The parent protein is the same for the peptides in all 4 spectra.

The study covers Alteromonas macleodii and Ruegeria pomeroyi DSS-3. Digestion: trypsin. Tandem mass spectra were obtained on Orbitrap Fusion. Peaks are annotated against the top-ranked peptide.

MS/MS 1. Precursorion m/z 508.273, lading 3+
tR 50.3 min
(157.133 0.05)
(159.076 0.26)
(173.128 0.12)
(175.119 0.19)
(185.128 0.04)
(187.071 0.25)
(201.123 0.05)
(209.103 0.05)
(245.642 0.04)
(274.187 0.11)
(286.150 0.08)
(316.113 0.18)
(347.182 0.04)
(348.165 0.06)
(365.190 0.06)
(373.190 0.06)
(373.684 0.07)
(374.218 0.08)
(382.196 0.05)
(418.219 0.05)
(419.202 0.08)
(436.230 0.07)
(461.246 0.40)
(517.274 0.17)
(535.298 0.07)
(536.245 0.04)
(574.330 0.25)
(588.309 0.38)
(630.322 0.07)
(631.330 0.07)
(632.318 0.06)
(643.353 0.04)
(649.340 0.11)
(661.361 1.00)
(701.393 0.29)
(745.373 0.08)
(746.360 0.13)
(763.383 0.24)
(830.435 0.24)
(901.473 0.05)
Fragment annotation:
159.08 → SA internal
173.13 → SL-CO internal
175.12 → y1+
201.12 → SL internal
209.10 → HA internal
286.15 → y2-NH3+
347.18 → b3-H2O+
348.17 → b3-NH3+
365.19 → b3+
373.19 → b7-H2O++
373.68 → b7-NH3++
374.22 → y3+
382.20 → b7++
418.22 → b4-H2O+
419.20 → b4-NH3+
436.23 → b4+
461.25 → y4+
535.30 → b5+
574.33 → y5+
631.33 → b6-H2O+
632.32 → b6-NH3+
643.35 → y6-H2O+
649.34 → b6+
661.36 → y6+
745.37 → b7-H2O+
746.36 → b7-NH3+
763.38 → b7+
Best match: QVHAVNNVSLSAQR - confident
Further peaks fit a co-eluting peptide: DAELANEVR/2 at m/z 508.75, with b2+ 187.07, y2+ 274.19, b3+ 316.11, y4+ 517.27, y5+ 588.31, y6+ 701.39, y7+ 830.44, y8+ 901.47

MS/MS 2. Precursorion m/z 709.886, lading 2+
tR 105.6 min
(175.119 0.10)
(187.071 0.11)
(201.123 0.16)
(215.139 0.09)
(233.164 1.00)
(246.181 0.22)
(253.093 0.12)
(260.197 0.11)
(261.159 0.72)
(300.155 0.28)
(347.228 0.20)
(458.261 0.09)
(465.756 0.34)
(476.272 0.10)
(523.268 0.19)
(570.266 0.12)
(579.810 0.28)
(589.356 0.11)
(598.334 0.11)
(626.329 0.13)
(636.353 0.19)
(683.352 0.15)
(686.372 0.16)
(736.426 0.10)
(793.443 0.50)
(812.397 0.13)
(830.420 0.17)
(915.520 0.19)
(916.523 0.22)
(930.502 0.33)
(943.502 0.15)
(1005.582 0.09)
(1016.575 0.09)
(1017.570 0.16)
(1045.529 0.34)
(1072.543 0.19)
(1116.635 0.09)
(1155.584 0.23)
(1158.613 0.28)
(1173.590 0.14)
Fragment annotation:
201.12 → TV internal
233.16 → a2+
246.18 → y2+
253.09 → DH internal
261.16 → b2+
347.23 → y3+
458.26 → y4-H2O+
465.76 → y8++
476.27 → y4+
523.27 → y9++
579.81 → y10++
589.36 → y5+
598.33 → a5+
626.33 → b5+
636.35 → y11++
683.35 → b6+
736.43 → y6+
793.44 → y7+
830.42 → b7+
930.50 → y8+
943.50 → b8+
1045.53 → y9+
1072.54 → b9+
1155.58 → b10-H2O+
1158.61 → y10+
1173.59 → b10+
Best match: FLLDHGFLETVK - confident

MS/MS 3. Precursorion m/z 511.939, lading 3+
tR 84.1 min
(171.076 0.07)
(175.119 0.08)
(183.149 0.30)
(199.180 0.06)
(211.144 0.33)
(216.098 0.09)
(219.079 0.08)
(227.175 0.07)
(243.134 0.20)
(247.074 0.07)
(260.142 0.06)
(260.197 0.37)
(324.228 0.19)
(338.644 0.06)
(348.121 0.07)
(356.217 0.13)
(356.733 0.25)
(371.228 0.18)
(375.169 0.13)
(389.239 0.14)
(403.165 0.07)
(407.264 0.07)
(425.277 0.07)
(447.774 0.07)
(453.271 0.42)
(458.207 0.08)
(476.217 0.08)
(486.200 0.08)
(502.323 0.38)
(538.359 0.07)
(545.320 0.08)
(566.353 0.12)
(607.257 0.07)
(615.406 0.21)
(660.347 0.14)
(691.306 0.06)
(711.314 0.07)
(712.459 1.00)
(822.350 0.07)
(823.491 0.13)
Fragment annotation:
183.15 → PL-CO internal
199.18 → LL-CO internal
211.14 → PL internal
216.10 → SQ internal
219.08 → DM-CO internal
227.18 → LL internal
243.13 → LE internal
247.07 → DM internal
260.14 → b2+
260.20 → y2+
324.23 → PLL internal
338.64 → b6-H2O++
348.12 → DMT internal
356.22 → LLE internal
356.73 → y6++
371.23 → y3-H2O+
375.17 → b3+
389.24 → y3+
403.17 → b7-NH3++
453.27 → PLLE internal
476.22 → KDMT internal
502.32 → y4+
566.35 → PLLEL internal
607.26 → b5+
615.41 → y5+
712.46 → y6+
822.35 → b7+
823.49 → y7-NH3+
Best match: MKDMTSQPLLELK - confident

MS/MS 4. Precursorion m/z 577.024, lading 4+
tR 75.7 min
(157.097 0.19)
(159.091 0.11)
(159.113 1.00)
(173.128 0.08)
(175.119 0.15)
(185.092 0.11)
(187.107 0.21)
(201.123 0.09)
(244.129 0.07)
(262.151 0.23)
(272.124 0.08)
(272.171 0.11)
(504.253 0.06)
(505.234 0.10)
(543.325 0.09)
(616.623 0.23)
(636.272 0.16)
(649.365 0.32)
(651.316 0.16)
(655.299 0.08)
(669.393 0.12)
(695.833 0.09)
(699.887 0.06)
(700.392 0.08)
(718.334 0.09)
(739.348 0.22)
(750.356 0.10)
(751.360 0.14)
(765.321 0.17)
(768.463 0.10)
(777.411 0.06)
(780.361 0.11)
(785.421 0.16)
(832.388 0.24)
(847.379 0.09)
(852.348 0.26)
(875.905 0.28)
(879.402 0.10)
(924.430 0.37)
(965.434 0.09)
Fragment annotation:
157.10 → VG internal
159.09 → immonium W
159.11 → a2+
175.12 → y1+
185.09 → PS internal
187.11 → b2+
244.13 → b3+
272.12 → GVD internal
504.25 → y5+
616.62 → y16+++
651.32 → y6+
695.83 → y12++
739.35 → y13++
780.36 → y7+
832.39 → y14++
875.91 → y15++
924.43 → y16++
Best match: SVGVDPSWSGRYPHEFSGGQR - confident

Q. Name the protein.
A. Oligopeptide/dipeptide ABC transporter, ATP-binding protein (SPO3778, Q5LLY7, Ruegeria pomeroyi).

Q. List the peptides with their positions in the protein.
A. MKDMTSQPLLELK (1-13), FLLDHGFLETVK (19-30), QVHAVNNVSLSAQR (42-55), SVGVDPSWSGRYPHEFSGGQR (156-176).

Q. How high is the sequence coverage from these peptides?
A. 18% (60 of 342 residues).